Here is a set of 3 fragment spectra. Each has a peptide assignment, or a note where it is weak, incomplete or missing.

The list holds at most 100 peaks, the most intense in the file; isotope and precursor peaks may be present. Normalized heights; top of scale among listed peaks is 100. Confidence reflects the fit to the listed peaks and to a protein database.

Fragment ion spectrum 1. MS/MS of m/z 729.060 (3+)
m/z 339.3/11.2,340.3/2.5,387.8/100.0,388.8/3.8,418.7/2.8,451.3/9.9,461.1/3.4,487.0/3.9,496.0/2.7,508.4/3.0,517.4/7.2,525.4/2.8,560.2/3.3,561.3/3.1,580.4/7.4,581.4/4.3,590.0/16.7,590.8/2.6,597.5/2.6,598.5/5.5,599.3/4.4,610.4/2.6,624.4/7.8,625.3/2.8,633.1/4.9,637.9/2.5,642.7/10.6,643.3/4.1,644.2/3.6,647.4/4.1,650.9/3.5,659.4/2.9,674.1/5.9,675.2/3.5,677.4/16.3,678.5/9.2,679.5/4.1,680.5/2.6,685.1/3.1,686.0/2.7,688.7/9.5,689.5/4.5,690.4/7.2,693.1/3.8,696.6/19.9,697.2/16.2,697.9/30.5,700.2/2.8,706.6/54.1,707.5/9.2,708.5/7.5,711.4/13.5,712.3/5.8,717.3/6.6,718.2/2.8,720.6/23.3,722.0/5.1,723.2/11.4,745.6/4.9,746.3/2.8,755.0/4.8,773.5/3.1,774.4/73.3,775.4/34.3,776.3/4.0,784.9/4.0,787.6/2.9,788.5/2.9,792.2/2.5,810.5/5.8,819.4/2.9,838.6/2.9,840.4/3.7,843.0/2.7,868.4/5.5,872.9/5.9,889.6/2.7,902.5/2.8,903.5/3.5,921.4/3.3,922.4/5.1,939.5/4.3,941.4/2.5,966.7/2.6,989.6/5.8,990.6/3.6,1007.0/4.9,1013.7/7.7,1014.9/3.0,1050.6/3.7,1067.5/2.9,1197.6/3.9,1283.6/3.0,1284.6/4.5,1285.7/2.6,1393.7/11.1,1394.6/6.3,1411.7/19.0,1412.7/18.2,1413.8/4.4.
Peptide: EETFK[TMTpro]QESQPPEK[TMTpro]
Estimated probability: 99%
PTMs: a TMTpro tag on K5 and a TMTpro tag on K13
Monoisotopic mass: 2184.1560 Da
Protein match: Centrosomal protein of 170 kDa (CEP170, Q5SW79)
Protein positions: 778-790
Identified fragments: 387.8 (y4++), 774.4 (y4), 706.6 (b9++), 775.4 (y4 M+1), 1411.7 (b9), 1412.7 (b9 M+1), 590.0 (b7-H2O++), 677.4 (y3), 697.2 (b9-H2O++), 723.2 (precursor-H2O+++), 339.3 (y3++), 1393.7 (b9-H2O), 642.7 (b8++), 451.3 (y1), 678.5 (y3 M+1), 580.4 (y2), 1394.6 (b9-H2O M+1), 989.6 (y6), 939.5 (b5), 990.6 (y6 M+1), 921.4 (b5-H2O), 1283.6 (b8), 659.4 (y3-H2O), 1067.5 (b6), 902.5 (y5)

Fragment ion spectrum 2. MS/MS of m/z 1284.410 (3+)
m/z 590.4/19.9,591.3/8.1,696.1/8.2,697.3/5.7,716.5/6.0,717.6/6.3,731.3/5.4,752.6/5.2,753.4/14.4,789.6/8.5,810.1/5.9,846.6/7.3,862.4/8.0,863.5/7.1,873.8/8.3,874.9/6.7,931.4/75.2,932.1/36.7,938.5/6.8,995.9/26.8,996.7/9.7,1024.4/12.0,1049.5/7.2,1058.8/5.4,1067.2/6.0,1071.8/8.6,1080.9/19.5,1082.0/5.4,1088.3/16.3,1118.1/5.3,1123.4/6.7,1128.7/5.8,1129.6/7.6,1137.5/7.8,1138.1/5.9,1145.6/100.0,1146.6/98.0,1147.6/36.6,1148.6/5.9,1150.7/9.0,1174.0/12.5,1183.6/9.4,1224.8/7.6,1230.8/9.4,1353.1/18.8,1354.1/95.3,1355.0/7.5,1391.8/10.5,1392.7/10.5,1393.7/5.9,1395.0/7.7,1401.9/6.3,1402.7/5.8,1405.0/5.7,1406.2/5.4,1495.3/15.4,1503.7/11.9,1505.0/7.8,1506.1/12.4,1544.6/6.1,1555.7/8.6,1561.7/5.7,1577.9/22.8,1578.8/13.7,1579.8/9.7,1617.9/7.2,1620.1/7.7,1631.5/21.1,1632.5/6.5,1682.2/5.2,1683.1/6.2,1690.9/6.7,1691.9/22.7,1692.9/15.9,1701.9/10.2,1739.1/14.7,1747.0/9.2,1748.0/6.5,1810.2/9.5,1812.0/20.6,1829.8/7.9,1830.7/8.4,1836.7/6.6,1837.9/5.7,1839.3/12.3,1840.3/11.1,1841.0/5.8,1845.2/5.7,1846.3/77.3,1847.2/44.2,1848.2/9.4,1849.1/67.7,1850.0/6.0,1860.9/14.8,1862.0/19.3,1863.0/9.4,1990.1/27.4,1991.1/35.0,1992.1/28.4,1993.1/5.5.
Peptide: [TMTpro]-GIDK[TMTpro]Q[Deamidated]GALLLEQDGIIK[TMTpro]PWMGGEISLR
Estimated probability: 50%
Could also be: [TMTpro]-GIDK[TMTpro]QGALLLEQ[Deamidated]DGIIK[TMTpro]PWMGGEISLR (20%); [TMTpro]-GIDK[TMTpro]QGALLLEQDGIIK[TMTpro]PWMGGEISLR isolated at M+1 (15%)
Protein match: Bifunctional ligase/repressor BirA (birA, P06709)
Protein positions: 291-317
Identified fragments, assuming the first: 1145.6 (y10), 1354.1 (b17++), 931.4 (y14++), 995.9 (b13++), 1577.9 (y11), 1631.5 (y24++), 590.4 (b3), 1080.9 (b15++), 1862.0 (y14 M+1), 1088.3 (y24+++), 1495.3 (b19++), 1860.9 (y14), 1739.1 (b24++), 753.4 (b9++), 1578.8 (y11 M+1), 1174.0 (y18++), 1839.3 (b26++), 1024.4 (b14++), 1392.7 (b8), 789.6 (y11++), 591.3 (b3 M+1), 862.4 (y8), 1617.9 (b22++), 1690.9 (y12), 1393.7 (b8 M+1), 810.1 (b10++), 731.3 (y7)

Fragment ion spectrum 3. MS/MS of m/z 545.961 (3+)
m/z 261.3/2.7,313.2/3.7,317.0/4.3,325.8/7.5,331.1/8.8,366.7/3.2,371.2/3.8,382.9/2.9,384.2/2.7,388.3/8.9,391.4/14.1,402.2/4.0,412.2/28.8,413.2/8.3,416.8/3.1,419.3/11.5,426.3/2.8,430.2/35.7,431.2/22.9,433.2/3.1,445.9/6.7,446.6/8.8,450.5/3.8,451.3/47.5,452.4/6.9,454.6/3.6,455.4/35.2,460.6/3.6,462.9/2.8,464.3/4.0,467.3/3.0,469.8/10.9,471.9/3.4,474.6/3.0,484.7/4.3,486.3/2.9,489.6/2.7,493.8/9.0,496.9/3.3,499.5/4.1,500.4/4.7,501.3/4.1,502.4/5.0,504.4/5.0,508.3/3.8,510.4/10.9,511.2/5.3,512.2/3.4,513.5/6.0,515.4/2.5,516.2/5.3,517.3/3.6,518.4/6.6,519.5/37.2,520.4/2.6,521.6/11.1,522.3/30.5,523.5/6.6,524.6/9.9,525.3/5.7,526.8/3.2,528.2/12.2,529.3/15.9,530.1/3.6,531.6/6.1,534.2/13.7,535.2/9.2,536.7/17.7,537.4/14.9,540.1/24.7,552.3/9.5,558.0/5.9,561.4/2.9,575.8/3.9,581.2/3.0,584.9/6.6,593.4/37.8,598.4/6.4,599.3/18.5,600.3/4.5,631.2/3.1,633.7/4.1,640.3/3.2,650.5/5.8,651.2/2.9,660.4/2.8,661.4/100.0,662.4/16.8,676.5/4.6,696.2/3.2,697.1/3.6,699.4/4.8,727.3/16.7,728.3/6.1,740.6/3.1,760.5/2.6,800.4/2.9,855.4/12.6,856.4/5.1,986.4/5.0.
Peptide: LEQDLQQMQAK[TMTpro]
Estimated probability: 99%
PTMs: a TMTpro tag on K11
Monoisotopic mass: 1634.8622 Da
Protein match: Nucleoprotein TPR (TPR, P12270)
Protein positions: 1286-1296
Identified fragments: 451.3 (y1), 593.4 (b10++), 519.5 (y6++), 455.4 (y5++), 522.3 (y2), 540.1 (precursor-H2O+++), 599.3 (b5), 727.3 (b6), 391.4 (y4++), 855.4 (b7), 419.3 (b7-H2O++), 493.8 (b8++), 452.4 (y1 M+1), 523.5 (y2 M+1), 728.3 (b6 M+1), 650.5 (y3), 856.4 (b7 M+1), 986.4 (b8), 600.3 (b5 M+1), 575.8 (y7++), 371.2 (b3), 486.3 (b4)

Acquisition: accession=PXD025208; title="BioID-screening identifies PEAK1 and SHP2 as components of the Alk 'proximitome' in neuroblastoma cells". Organism: Homo sapiens. Sample conditions: strain: neuroblastoma cell line expressing inducible ALK-BirA*; material: cells; extract: streptavidin pull-down of biotinylated proteins. Cleaved with trypsin. The instrument was Orbitrap Fusion Lumos, and the fragmentation method was CID. Low-resolution MS/MS; allow 0.5 m/z on fragment masses.